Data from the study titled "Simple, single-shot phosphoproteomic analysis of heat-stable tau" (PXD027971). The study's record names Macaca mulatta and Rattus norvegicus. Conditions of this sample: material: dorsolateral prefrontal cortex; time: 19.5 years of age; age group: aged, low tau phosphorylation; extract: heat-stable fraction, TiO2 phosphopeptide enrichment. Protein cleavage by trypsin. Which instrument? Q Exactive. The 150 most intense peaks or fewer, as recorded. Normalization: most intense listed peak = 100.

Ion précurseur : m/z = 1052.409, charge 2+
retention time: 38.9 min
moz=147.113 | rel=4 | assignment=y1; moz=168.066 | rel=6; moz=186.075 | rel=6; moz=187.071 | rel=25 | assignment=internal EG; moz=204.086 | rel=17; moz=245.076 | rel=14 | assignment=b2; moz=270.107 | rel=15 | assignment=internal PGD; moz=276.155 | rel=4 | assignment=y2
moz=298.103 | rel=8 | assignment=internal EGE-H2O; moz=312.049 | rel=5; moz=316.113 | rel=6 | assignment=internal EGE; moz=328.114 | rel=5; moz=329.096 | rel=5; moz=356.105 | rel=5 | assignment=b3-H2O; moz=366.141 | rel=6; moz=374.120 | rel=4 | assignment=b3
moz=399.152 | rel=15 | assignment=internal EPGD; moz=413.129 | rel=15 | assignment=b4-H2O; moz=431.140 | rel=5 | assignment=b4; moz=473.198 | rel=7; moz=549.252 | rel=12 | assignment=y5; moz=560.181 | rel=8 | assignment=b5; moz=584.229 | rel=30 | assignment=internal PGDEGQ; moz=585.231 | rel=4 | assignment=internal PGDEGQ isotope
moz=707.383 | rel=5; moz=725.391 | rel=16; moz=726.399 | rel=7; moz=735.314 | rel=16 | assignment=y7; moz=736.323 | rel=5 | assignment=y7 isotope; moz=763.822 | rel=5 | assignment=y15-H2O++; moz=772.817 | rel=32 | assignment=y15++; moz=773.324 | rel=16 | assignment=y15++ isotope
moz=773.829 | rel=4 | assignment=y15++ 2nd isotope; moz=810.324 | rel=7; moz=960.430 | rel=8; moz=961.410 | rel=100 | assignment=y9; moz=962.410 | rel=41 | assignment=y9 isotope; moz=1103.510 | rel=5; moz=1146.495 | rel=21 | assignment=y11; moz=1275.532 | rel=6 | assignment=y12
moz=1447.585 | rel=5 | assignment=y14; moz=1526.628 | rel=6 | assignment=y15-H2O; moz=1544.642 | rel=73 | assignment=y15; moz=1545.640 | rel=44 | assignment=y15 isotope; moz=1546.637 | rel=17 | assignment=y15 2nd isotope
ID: EDEGEPGDEGQPEGEGSQ(deam)EK
Confidence in the match: 95%
Next best: none close
Modified residues: deamidation on Q18; Formula: C82H122N22O43; Theoretical neutral mass: 2102.8036 Da; Share of listed intensity explained: 84%; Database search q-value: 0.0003; Neutral mass: 2102.803 Da